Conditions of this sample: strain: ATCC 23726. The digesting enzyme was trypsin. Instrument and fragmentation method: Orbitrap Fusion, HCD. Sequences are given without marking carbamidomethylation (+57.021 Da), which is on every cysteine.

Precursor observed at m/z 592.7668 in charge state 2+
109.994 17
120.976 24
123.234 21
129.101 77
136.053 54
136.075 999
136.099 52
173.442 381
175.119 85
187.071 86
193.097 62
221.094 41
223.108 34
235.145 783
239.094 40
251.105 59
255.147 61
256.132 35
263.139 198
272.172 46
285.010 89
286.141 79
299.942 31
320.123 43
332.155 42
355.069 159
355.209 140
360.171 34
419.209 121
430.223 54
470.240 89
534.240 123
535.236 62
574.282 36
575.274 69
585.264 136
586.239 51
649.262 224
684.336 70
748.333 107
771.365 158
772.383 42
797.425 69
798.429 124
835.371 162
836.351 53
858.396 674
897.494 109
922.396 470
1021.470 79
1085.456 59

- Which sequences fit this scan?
  * VYSSVDDM[Oxidation]PR (high, 99%)

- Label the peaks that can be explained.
  136.075 [imm(Y)], 235.145 [a2], 858.396 [y8-CH4SO], 922.396 [y8], 649.262 [y5], 263.139 [b2], 835.371 [y7], 771.365 [y7-CH4SO], 355.209 [y3-CH4SO], 585.264 [y5-CH4SO], 534.240 [y4], 419.209 [y3], 748.333 [y6], 470.240 [y4-CH4SO], 175.119 [y1], 684.336 [y6-CH4SO], 255.147 [y2-NH3], 1085.456 [y9], 251.105 [int(YS)], 272.172 [y2], 223.108 [int(YS-CO)]

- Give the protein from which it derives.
  Small ribosomal subunit protein uS8 (rpsH, Q8RIH0), residues 87 to 96.

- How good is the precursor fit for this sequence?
  The theoretical value, m/z 592.7662, yields a relative error of +0.9 ppm.